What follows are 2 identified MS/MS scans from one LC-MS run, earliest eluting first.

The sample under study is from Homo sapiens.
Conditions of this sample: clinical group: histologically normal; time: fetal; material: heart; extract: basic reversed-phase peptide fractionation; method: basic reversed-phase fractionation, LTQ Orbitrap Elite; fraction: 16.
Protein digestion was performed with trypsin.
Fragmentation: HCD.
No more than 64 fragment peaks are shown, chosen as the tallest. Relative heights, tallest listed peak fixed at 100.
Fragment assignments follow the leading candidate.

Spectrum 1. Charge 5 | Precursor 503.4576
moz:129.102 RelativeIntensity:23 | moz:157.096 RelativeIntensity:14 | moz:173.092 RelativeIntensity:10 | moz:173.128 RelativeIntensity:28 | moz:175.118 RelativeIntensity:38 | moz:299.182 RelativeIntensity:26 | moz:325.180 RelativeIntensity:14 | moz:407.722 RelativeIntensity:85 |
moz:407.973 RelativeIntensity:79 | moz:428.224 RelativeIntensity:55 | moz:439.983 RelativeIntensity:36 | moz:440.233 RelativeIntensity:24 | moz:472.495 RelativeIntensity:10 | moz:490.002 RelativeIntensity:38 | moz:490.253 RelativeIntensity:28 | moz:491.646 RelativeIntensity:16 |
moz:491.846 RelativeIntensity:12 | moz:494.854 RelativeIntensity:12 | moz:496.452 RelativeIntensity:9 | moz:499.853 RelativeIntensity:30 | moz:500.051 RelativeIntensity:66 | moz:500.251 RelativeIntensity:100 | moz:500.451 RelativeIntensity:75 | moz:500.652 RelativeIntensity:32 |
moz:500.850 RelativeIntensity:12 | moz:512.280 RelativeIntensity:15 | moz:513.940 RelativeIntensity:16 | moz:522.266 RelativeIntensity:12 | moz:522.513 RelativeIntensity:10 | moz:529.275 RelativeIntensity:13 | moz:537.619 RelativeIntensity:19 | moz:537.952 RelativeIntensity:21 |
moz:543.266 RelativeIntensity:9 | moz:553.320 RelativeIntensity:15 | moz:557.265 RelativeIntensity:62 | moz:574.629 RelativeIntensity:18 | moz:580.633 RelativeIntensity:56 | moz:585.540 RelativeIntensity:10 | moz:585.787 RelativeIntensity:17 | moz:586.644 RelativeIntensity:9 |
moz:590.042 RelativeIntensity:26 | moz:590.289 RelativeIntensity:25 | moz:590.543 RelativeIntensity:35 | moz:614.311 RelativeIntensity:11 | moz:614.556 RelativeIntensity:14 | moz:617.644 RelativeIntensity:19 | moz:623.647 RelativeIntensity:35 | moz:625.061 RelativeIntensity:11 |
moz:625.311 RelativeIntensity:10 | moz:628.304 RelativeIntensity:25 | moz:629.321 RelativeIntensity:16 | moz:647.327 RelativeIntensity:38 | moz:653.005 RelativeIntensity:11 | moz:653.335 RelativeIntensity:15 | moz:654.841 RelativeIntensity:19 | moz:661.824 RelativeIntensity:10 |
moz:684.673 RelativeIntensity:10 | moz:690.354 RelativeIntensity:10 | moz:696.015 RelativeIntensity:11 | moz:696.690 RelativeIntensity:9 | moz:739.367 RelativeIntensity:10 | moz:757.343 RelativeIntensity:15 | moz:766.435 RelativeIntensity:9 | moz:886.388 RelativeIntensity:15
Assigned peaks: 175.118 y1, 325.180 y8^3, 629.321 y16^3, 653.005 y17^3, 696.015 y18^3, 299.182 b3, 428.224 b4, 557.265 b5, 628.304 b6, 757.343 b7, 886.388 b8, 661.824 b12-H2O^2, 499.853 prec-H2O^5, 500.051 prec-NH3^5, 500.251 prec-NH3^5+i, 500.451 prec-NH3^5+2i, 500.652 prec-NH3^5+3i, 653.335 y17^3+i
Interpretation: RAAEEAEEARVQAEREAAQSRR 90%
Modifications: none
Theoretical neutral mass: 2512.2491 Da
Mass error: +1.0 ppm
Protein match: Plectin (PLEC, Q15149)
Neutral mass: 2512.252 Da

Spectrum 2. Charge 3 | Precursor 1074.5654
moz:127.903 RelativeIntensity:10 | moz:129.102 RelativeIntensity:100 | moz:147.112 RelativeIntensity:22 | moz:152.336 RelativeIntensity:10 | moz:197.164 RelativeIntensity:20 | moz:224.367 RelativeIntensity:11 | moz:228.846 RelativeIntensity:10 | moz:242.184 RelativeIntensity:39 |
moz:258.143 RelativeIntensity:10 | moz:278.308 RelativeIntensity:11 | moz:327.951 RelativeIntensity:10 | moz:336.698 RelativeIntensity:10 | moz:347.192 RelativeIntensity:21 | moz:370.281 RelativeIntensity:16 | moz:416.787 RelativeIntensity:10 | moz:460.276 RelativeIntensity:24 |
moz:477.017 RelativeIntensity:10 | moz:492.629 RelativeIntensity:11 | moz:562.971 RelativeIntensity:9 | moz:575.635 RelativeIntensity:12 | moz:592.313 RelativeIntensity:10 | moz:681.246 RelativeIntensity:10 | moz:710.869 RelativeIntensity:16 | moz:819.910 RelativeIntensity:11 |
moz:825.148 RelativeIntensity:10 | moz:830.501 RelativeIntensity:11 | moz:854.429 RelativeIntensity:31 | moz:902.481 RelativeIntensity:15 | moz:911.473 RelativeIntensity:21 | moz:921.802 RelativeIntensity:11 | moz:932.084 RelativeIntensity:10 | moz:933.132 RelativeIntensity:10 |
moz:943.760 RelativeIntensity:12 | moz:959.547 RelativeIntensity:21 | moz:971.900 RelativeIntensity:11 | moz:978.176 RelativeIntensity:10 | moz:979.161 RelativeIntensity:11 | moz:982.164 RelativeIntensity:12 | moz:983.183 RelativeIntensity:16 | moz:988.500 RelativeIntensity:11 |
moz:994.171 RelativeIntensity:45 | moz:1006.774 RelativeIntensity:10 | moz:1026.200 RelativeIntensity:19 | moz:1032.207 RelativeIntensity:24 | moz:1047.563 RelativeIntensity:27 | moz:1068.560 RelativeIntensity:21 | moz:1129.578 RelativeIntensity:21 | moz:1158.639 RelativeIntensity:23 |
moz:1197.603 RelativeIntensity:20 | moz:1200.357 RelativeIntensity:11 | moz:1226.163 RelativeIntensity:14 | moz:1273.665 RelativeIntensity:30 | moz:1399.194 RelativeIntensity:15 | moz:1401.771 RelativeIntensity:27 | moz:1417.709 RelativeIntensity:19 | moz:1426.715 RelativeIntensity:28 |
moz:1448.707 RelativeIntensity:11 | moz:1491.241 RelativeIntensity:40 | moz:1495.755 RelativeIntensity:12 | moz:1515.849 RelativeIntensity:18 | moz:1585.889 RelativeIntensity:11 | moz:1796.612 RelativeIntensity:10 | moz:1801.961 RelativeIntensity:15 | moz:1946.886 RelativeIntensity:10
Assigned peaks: 147.112 y1, 347.192 y3, 460.276 y4, 830.501 y7, 959.547 y8, 1158.639 y10, 1273.665 y11, 1401.771 y12, 1585.889 y14, 1801.961 y16, 1426.715 y25^2, 994.171 y26^3, 242.184 b2, 370.281 b3, 1129.578 b10, 710.869 b12^2, 854.429 b15^2, 129.102 y1-H2O, 258.143 y2-H2O, 1417.709 y25-H2O^2, 1068.560 prec-H2O^3
Interpretation: KLKGTEDELDKYSEALKDAQEKLELAEK 99%
Modifications: none
Theoretical neutral mass: 3220.6715 Da
Mass error: +0.9 ppm
Neutral mass: 3220.674 Da